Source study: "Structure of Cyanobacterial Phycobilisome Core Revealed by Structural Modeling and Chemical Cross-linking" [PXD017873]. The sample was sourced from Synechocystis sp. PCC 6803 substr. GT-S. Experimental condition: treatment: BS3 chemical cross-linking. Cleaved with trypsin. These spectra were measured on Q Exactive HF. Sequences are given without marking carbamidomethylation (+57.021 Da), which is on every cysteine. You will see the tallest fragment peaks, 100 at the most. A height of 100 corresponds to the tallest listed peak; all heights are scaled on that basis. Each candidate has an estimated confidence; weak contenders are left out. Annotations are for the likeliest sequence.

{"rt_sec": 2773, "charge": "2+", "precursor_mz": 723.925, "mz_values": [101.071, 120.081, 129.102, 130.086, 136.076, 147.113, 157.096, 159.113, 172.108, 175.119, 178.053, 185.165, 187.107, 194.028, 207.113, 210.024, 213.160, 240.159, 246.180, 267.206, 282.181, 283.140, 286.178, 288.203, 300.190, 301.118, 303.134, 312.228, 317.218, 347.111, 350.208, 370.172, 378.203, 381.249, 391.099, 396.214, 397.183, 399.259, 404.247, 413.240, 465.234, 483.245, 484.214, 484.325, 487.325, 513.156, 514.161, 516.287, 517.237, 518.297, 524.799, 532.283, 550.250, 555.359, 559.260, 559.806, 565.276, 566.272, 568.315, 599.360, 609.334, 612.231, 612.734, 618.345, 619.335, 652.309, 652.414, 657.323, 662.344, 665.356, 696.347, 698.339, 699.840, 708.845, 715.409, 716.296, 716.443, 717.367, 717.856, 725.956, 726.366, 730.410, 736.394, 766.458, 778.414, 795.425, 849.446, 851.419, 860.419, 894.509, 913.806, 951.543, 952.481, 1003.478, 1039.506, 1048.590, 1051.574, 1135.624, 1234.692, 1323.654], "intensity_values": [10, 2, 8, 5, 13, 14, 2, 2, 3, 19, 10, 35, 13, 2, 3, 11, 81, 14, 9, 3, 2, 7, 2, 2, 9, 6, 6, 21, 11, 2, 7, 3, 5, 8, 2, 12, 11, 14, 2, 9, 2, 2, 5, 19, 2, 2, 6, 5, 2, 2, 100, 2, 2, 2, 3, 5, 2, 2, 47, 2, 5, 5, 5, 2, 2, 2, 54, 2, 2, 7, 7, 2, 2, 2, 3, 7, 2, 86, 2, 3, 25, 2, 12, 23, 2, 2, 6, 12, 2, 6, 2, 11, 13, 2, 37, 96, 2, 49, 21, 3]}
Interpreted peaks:
* 175.119 = y1 +R
* 484.325 = y4 +PLV
* 555.359 = y5 +A
* 652.414 = y6 +P
* 766.458 = y7 +N
* 894.509 = y8 +Q
* 951.543 = y9 +G
* 1048.590 = y10 +P
* 524.799 = y10++
* 1135.624 = y11 +S
* 568.315 = y11++
* 1234.692 = y12 +V
* 213.160 = b2 +VL
* 312.228 = b3 +V
* 399.259 = b4 +S
* 516.287 = y10-NH3++
* 559.806 = y11-NH3++
* 609.334 = y12-NH3++
* 381.249 = b4-H2O
* 778.414 = b8-NH3
* 185.165 = a2
* 715.409 = prec-NH3++
* 159.113 = int(VS-CO)
* 187.107 = int(VS)
* 282.181 = int(APL)
* 283.140 = int(PGQ)
* 300.190 = int(LVS)
* 370.172 = int(SPGQ)
* 397.183 = int(PGQN)
* 565.276 = int(PGQNPA)
* 101.071 = Q immonium
ID: VLVSPGQNPAPLVR
Confidence in the match: 0.99
Other possibilities: none
Modifications: none | Elemental formula: C65H111N19O18 | Matched intensity: 60% | Cleavages seen: 10 of 13 | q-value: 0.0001 | From protein: Gamma-glutamyl phosphate reductase 2 (proA2, Q55167) | Taxon: Synechocystis sp. | Precursor neutral mass: 1445.835 Da | Order not fixed by the main ion series: V1-L2, P11-V13